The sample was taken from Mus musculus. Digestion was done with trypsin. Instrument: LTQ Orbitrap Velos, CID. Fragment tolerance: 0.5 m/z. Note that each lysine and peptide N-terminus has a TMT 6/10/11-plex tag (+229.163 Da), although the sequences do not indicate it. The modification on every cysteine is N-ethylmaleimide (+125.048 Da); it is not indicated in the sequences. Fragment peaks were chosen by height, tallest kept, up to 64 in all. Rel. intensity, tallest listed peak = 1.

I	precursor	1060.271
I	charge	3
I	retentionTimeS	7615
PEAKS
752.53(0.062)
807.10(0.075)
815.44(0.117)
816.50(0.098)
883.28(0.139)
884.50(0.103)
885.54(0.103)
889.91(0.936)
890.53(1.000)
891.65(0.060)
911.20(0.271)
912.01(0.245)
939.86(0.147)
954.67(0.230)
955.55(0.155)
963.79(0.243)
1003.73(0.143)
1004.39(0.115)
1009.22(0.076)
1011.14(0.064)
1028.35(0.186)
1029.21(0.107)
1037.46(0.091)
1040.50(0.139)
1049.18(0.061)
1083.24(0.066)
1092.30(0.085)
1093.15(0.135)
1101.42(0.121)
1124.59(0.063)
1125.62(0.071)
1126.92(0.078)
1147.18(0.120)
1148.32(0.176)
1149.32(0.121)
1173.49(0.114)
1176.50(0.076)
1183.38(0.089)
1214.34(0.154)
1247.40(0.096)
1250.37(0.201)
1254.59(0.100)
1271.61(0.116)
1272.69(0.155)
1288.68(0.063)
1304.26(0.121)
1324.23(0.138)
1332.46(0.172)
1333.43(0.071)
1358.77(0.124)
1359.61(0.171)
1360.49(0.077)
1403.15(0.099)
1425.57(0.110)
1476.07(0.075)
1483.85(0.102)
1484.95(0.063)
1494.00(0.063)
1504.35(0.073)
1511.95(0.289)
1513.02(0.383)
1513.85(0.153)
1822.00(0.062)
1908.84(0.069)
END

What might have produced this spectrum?
1) TWGLQATNAVSPLKEQIMAFASK | confident

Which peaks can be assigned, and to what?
{"752.53": "y_5", "815.44": "b_5", "883.28": "y_6", "911.20": "y_12^2", "954.67": "y_13^2 or b_14-H2O^2", "963.79": "b_14^2", "1004.39": "y_14^2", "1028.35": "b_15^2", "1092.30": "b_16^2", "1101.42": "b_8", "1124.59": "y_8", "1147.18": "y_17^2", "1214.34": "b_18^2", "1254.59": "b_10-NH3", "1271.61": "b_10", "1358.77": "b_21^2 or b_11"}

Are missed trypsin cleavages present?
The count is 1, after K14.

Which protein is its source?
Ubiquinone biosynthesis monooxygenase COQ6, mitochondrial (Coq6, Q8R1S0), residues 454 to 476.